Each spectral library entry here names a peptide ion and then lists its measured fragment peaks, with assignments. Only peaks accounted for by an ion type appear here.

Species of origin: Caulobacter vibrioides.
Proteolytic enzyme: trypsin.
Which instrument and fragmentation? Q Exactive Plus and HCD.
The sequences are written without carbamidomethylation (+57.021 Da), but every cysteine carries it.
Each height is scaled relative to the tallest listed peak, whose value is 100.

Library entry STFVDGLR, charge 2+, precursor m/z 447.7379
72.08,17 = Imm-V
86.10,45 = Imm-L/I
120.08,100 = Imm-F
161.09,38 = a2
175.12,14 = y1
189.09,30 = b2
318.14,13 = b3-H2O
345.22,48 = y3
460.25,37 = y4
559.32,35 = y5
706.39,47 = y6
How sure: 99%